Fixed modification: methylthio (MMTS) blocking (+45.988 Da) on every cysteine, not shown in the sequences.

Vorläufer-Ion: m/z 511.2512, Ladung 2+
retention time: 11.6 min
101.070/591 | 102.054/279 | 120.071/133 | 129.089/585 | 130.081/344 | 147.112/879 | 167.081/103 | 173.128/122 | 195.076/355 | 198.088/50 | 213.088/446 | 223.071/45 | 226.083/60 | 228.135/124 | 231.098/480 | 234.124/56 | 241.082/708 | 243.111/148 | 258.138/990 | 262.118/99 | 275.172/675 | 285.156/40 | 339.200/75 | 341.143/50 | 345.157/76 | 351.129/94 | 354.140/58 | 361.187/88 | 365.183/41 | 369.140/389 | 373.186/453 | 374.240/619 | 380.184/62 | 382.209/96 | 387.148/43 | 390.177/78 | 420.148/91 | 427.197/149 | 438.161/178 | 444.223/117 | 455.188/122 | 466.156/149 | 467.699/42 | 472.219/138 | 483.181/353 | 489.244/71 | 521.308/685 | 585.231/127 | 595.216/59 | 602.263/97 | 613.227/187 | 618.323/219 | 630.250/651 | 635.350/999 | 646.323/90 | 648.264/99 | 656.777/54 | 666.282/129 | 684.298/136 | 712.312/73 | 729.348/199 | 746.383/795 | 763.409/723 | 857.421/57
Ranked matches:
1. EEQNFVQK (0.99)
PTMs: none | Elemental formula: C44H68N12O16 | Precursor error: +0.2 ppm | Share of listed intensity explained: 60% | Backbone bonds with an ion: 6 of 7 | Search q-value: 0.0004 | Taxon: Homo sapiens | Neutral mass: 1020.488 Da | Residues the ladder does not order: none
Ion assignments:
101.070,immonium Q
102.054,a1
147.112,y1
228.135,VQ internal
231.098,a2
234.124,NF-CO internal
241.082,b2-H2O
262.118,NF internal
275.172,y2
361.187,NFV internal
369.140,b3-H2O
374.240,y3
382.209,y6 2+
387.148,b3
390.177,QNF internal
483.181,b4-H2O
489.244,QNFV internal
521.308,y4
618.323,y5-NH3
630.250,b5-H2O
635.350,y5
648.264,b5
746.383,y6-NH3
763.409,y6

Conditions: Source species: Homo sapiens. The digesting enzyme was trypsin. Mass spectrometer: Orbitrap Exploris 480.